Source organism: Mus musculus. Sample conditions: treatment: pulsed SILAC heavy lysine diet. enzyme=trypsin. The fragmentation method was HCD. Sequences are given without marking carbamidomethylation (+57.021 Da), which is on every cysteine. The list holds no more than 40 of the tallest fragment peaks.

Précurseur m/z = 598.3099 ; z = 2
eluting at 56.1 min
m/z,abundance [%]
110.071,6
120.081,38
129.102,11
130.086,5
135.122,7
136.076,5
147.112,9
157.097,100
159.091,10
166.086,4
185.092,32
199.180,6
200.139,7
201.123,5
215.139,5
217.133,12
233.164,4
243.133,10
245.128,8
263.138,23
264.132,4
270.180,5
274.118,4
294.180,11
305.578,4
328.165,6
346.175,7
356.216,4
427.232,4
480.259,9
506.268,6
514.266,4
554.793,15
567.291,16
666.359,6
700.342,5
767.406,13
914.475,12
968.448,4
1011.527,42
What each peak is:
147.11 y1
294.18 y2
480.26 y3
567.29 y4
666.36 y5
767.41 y6
914.48 y7
1011.53 y8
506.27 y8++
554.79 y9++
185.09 b2
129.10 y1-H2O
130.09 y1-NH3
264.13 b3-H2O
157.10 a2
201.12 int TV
217.13 int PF-CO
245.13 int PF
274.12 int SW
328.17 int PFT-H2O
346.18 int PFT
120.08 immonium F
159.09 immonium W
Assignment: SPPFTVSWFK (prob. 99%)
Molecular formula: C60H82N12O14
Precursor mass error: -1.8 ppm
Backbone bonds with an ion: 9 of 9
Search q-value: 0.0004
Protein: Titin (Ttn, A2ASS6)
Measured neutral mass: 1194.605 Da
Residues whose order the peaks leave open: none